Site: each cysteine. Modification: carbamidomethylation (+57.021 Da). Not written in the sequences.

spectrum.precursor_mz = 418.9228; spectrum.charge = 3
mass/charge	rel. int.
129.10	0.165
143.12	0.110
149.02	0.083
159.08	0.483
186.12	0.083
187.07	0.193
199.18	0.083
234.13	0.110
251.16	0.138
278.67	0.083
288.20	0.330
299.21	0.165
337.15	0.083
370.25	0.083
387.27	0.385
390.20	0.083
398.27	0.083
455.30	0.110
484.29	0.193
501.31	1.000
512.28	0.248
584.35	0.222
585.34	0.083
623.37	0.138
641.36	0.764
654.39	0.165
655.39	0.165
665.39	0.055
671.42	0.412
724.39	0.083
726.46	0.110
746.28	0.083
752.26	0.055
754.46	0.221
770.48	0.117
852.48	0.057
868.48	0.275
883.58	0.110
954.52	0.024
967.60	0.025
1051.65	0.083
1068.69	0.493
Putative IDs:
1. DAGKIVGLNVLR, 0.99
Modifications: none
Molecular formula: C55H99N17O16
Mass error: +0.8 ppm
Matched intensity: 74%
Backbone bonds with an ion: 8 of 11
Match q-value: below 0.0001
Measured neutral mass: 1253.747 Da
Stretches of unproven order: D1-A2, G3-K4, L11-R12
Assignments: a2 at 159.08; b2 at 187.07; b5-H2O^2 at 234.13; y4^2 at 251.16; y2 at 288.20; int GKI at 299.21; y3-NH3 at 370.25; y3 at 387.27; y4-NH3 at 484.29; y4 at 501.31; b6 at 584.35; b7 at 641.36; y6-NH3 at 654.39; y6 at 671.42; b8 at 754.46; y7 at 770.48; b9 at 868.48; y8 at 883.58; y10-NH3 at 1051.65; y10 at 1068.69

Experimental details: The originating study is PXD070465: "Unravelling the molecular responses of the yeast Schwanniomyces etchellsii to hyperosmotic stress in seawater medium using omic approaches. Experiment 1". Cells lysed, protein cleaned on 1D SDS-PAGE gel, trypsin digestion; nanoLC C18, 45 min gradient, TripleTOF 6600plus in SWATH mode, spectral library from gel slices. The sample: organism: Schwanniomyces etchellsii; strain: CECT 11406; material: yeast cells. Digestion of the proteins employed trypsin. Spectrometer: TripleTOF 6600+.